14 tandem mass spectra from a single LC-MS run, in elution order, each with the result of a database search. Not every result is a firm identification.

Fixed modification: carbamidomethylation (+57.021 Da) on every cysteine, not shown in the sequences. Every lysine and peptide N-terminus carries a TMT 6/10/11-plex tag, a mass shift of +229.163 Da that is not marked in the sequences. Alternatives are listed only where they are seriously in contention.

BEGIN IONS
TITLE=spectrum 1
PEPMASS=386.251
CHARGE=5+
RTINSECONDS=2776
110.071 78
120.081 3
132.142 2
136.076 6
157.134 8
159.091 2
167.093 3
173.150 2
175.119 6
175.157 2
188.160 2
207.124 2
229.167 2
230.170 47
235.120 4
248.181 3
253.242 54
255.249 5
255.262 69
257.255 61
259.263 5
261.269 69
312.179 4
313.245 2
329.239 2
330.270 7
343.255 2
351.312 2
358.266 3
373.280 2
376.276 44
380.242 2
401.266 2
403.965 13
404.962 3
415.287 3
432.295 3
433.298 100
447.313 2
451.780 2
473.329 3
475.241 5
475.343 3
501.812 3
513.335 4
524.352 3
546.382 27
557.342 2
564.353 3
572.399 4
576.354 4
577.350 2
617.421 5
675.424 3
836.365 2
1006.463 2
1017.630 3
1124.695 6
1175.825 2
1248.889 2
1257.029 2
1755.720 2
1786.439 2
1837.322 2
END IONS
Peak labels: 376.276: y1 +K; 433.298: y2 +G; 546.382: y3 +L; 617.421: y4 +A; 380.242: b3++ +GKD; 358.266: y1-H2O; 415.287: y2-H2O; 110.071: immonium H; 230.170: tag ion
Assignment: GKDKGHALGK
Reliability: fairly confident, 90%
Calculated monoisotopic mass: 1926.2186 Da; Bonds covered: 5 of 9

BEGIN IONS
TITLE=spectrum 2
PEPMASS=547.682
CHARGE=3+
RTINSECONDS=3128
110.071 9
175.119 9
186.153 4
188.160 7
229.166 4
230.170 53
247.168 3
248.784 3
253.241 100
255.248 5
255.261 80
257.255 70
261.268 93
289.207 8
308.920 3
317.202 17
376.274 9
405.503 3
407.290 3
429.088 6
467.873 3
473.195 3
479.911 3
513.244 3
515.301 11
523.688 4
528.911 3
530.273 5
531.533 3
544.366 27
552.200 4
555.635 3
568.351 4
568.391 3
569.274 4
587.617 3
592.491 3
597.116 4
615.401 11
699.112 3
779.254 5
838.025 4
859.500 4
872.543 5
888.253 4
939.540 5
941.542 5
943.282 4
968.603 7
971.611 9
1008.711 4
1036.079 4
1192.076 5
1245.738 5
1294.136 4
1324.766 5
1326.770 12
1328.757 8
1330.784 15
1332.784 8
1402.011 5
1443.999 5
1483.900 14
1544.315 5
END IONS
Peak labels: 376.274: y1 +K; 544.366: y3 +PA; 615.401: y4 +A; 317.202: b1 +S; 515.301: b3 +PT; 289.207: a1; 230.170: tag ion
Assignment: SPTPGKAPAK
Reliability: leaning, 70%
Close rivals: something unlisted, doubtful, 30%

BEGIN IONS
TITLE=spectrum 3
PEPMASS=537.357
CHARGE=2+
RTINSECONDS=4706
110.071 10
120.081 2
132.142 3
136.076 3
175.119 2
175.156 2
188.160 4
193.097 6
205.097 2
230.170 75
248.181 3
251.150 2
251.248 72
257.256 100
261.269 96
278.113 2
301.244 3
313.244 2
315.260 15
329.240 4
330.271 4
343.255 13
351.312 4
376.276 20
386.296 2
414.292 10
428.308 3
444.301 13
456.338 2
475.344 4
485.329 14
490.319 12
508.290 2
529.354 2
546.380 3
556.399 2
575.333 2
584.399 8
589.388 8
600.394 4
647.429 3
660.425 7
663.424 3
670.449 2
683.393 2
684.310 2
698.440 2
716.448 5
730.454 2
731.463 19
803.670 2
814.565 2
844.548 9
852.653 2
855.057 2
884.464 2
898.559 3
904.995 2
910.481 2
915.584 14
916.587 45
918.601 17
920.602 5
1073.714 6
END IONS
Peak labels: none
Assignment: no peptide assigned

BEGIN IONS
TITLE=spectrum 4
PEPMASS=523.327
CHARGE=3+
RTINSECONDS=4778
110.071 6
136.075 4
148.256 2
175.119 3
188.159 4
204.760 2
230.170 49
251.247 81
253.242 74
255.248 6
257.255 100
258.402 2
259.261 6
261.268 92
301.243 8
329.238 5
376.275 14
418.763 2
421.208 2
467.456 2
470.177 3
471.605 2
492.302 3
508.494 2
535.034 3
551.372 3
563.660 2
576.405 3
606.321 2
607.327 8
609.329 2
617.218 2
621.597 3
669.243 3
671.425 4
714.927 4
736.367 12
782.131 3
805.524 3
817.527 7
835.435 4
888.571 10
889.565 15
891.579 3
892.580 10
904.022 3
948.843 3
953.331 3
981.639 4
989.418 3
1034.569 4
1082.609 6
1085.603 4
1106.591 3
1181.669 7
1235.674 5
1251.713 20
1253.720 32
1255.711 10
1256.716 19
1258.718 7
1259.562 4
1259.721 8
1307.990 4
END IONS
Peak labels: 376.275: y1 +K; 329.238: b1 +V; 492.302: b2 +Y; 607.327: b3 +D; 736.367: b4 +E; 835.435: b5 +V; 301.243: a1; 136.075: immonium Y; 230.170: tag ion
Assignment: VYDEVKK
Reliability: leaning, 80%
Close rivals: something unlisted, doubtful, 20%

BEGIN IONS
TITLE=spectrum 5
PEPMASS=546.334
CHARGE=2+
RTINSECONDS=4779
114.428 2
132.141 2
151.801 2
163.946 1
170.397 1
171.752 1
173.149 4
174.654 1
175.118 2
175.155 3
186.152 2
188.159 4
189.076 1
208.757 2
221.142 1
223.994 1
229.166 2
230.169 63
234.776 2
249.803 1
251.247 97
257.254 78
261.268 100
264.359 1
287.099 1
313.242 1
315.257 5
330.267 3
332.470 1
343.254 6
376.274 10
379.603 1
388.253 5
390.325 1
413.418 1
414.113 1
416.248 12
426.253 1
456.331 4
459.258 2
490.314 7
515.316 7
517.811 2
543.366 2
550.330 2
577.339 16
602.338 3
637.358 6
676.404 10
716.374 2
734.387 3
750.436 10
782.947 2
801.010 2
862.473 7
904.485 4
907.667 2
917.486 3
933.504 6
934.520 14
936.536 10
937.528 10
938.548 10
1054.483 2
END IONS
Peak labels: none
Assignment: unidentified

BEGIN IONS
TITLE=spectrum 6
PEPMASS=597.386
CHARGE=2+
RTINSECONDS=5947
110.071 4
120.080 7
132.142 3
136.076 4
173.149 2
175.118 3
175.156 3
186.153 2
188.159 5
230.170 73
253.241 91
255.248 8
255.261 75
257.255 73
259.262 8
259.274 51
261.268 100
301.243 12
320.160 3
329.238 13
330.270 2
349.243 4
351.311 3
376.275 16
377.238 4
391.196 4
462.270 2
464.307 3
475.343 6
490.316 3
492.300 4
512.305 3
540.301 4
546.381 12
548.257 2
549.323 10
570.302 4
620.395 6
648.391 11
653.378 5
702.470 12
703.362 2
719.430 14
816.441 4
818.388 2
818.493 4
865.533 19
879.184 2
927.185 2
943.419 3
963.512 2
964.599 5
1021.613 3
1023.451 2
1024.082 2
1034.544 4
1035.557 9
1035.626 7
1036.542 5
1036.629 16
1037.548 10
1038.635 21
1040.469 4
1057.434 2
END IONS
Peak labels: 376.275: y1 +K; 475.343: y2 +V; 546.381: y3 +A; 702.470: y5 +GV; 865.533: y6 +Y; 329.238: b1 +V; 492.300: b2 +Y; 549.323: b3 +G; 648.391: b4 +V; 719.430: b5 +A; 818.493: b6 +V; 301.243: a1; 464.307: a2; 620.395: a4; 136.076: immonium Y; 230.170: tag ion
Assignment: VYGVAVK
Reliability: leaning, 80%
Close rivals: something unlisted, doubtful, 20%

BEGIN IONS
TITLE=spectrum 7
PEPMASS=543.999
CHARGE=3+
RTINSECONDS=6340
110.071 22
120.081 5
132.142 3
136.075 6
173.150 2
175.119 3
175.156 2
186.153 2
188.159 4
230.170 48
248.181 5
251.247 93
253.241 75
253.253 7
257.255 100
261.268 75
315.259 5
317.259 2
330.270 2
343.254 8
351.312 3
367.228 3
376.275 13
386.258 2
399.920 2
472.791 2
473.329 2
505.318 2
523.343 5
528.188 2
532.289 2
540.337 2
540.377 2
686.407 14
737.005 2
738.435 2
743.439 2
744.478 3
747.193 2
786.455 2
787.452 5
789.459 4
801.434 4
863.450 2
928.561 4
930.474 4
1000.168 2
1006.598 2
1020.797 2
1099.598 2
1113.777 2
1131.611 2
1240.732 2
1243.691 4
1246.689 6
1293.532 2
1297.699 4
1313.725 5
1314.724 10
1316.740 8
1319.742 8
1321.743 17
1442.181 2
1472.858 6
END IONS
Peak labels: 376.275: y1 +K; 523.343: y2 +F; 686.407: y3 +Y; 801.434: y4 +D; 930.474: y5 +E; 343.254: b1 +L; 472.791: b4++ +KED; 315.259: a1; 120.081: immonium F; 136.075: immonium Y; 230.170: tag ion
Assignment: LKEDYFK
Reliability: fairly confident, 90%
Calculated monoisotopic mass: 1628.9746 Da; Bonds covered: 6 of 6

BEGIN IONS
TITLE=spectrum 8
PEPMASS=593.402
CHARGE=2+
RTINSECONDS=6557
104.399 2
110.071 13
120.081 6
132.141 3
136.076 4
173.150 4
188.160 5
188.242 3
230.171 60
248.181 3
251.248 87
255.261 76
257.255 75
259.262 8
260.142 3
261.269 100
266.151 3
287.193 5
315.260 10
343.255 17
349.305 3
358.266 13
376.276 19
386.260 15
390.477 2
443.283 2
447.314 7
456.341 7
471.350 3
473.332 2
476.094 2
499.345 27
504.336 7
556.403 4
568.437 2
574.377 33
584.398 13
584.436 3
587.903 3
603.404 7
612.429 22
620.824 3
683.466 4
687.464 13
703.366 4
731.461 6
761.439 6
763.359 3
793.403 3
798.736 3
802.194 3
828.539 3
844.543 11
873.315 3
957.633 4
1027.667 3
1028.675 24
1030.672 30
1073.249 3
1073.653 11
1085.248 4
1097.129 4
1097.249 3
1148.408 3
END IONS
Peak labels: 376.276: y1 +K; 574.377: y3 +PT; 687.464: y4 +L; 287.193: b1 +G; 386.260: b2 +V; 499.345: b3 +I; 612.429: b4 +L; 358.266: a2; 471.350: a3; 584.436: a4; 584.398: prec-H2O++; 230.171: tag ion
Assignment: GVILPTK
Reliability: doubtful, 35%
Close rivals: something unlisted, leaning, 65%

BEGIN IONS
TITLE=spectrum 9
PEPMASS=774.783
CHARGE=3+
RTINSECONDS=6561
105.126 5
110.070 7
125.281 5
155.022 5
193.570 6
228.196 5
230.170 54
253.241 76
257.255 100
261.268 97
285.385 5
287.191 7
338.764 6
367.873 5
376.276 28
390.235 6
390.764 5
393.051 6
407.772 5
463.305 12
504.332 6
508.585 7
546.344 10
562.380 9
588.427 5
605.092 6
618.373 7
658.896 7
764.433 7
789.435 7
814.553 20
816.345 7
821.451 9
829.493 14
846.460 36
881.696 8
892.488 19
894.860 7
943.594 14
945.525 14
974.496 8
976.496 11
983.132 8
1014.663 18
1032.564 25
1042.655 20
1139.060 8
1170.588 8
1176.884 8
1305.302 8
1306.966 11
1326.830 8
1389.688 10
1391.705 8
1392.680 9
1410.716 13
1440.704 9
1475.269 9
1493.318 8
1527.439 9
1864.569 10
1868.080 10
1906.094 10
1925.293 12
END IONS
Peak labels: 376.276: y1 +K; 504.332: y2 +Q; 618.373: y3 +N; 789.435: y5 +GN; 846.460: y6 +G; 945.525: y7 +V; 1032.564: y8 +S; 814.553: b3 +KIN; 407.772: b3++; 1042.655: b5 +VE; 1391.705: y11-H2O; 1392.680: y11-NH3; 1014.663: a5; 230.170: tag ion
Assignment: KINVEFTSVGGNNQK
Reliability: confident, 98%
Calculated monoisotopic mass: 2321.3312 Da; Bonds covered: 9 of 14

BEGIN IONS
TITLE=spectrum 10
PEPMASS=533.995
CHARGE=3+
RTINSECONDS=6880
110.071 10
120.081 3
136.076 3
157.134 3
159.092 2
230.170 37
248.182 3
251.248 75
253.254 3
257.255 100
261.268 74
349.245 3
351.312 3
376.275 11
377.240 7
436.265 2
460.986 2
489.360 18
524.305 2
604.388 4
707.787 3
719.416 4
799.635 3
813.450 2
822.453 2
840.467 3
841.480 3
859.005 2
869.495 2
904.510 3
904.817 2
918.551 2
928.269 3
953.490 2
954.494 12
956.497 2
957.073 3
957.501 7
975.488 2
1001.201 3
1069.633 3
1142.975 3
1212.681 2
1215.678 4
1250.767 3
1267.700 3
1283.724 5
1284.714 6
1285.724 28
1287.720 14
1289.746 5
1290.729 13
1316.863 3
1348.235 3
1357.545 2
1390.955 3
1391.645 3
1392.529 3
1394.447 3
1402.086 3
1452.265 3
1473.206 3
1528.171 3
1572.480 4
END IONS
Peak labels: 376.275: y1 +K; 489.360: y2 +I; 604.388: y3 +D; 719.416: y4 +D; 377.240: b1 +F; 524.305: b2 +F; 349.245: a1; 120.081: immonium F; 230.170: tag ion
Assignment: FFKDDIK
Reliability: fairly confident, 90%
Calculated monoisotopic mass: 1598.9641 Da; Bonds covered: 6 of 6

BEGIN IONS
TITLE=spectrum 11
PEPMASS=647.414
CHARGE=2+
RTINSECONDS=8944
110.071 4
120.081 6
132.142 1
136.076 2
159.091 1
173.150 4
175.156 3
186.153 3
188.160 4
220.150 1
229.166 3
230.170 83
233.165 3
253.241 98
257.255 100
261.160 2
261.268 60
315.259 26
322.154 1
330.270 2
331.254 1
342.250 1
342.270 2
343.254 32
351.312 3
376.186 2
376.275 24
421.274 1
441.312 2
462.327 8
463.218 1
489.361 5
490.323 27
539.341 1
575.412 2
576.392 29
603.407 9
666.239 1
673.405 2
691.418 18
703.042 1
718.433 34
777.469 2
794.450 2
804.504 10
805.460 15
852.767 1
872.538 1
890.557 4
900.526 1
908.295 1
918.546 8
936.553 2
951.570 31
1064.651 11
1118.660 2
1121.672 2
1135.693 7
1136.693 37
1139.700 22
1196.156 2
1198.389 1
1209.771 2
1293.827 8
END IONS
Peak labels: 376.275: y1 +K; 489.361: y2 +I; 576.392: y3 +S; 691.418: y4 +D; 804.504: y5 +I; 951.570: y6 +F; 343.254: b1 +I; 490.323: b2 +F; 603.407: b3 +I; 718.433: b4 +D; 805.460: b5 +S; 918.546: b6 +I; 673.405: y4-H2O; 315.259: a1; 462.327: a2; 575.412: a3; 777.469: a5; 890.557: a6; 376.186: FID internal; 463.218: FIDS internal; 120.081: immonium F; 230.170: tag ion
Assignment: IFIDSIK
Reliability: leaning, 80%
Close rivals: LFIDSIK, doubtful, 15%

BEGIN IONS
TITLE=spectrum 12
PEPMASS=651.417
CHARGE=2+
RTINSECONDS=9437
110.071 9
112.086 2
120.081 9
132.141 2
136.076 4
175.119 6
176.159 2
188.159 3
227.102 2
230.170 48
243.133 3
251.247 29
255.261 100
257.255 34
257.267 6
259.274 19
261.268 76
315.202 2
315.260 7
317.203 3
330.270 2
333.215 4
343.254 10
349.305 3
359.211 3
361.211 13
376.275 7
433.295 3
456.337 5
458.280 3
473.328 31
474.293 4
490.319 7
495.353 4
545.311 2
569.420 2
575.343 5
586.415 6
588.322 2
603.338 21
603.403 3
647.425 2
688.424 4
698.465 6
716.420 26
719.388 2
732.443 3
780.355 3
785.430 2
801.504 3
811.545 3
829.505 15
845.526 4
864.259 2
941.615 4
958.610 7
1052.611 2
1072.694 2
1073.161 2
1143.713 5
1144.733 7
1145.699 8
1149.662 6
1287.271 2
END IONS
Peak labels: 376.275: y1 +K; 473.328: y2 +P; 586.415: y3 +L; 941.615: y6 +LEL; 361.211: b1 +M; 474.293: b2 +L; 603.338: b3 +E; 716.420: b4 +L; 829.505: b5 +L; 333.215: a1; 575.343: a3; 688.424: a4; 230.170: tag ion
Assignment: MLELLPK
Reliability: leaning, 80%
Close rivals: something unlisted, doubtful, 20%

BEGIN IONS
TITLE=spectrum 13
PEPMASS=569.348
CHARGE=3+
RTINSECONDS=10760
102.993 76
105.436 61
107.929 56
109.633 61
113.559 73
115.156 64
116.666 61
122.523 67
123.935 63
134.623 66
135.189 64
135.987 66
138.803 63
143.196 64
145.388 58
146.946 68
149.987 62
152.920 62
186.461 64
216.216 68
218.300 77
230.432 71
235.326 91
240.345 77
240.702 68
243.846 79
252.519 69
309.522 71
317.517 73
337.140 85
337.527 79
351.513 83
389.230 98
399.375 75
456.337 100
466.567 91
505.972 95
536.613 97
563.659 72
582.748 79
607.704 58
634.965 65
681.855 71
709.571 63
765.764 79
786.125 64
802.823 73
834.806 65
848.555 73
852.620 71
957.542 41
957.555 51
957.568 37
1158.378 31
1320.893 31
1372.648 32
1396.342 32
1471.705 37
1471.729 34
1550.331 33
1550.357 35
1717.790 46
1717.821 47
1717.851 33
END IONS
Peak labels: none
Assignment: no reliable match

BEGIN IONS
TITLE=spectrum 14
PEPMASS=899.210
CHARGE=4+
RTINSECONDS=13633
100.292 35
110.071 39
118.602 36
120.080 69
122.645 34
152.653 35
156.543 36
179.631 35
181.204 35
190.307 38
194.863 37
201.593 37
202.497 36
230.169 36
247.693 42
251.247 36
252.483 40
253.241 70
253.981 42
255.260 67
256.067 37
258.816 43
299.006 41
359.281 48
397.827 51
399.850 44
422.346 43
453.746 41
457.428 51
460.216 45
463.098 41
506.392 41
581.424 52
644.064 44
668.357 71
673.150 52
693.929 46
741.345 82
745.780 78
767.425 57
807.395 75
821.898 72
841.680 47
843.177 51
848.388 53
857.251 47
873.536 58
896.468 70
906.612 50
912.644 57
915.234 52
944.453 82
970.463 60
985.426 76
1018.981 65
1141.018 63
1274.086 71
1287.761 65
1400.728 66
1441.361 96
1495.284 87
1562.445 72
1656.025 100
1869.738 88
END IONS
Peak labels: 807.395: y7; 944.453: y8 +H; 668.357: b4; 767.425: b5 +V; 896.468: b6 +E; 110.071: immonium H; 120.080: immonium F; 230.169: tag ion
Assignment: GFAYVEFEDLDSLKEALTYHGALFEDR
Reliability: tentative, 60%
Close rivals: something unlisted, tentative, 40%

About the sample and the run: This one is from Mytilus galloprovincialis. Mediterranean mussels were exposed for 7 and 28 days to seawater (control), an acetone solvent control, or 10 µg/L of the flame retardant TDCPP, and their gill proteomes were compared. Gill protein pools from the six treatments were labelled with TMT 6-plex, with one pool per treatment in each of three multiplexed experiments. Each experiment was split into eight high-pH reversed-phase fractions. Conditions of this sample: run type: fraction series; material: gills; mixed conditions: control, solvent control (acetone) and TDCPP 10 µg/L at 7 and 28 days; extract: high pH reversed-phase peptide fraction; fraction: fraction 7. The sample was digested using trypsin. Analysis was carried out on LTQ Orbitrap Elite.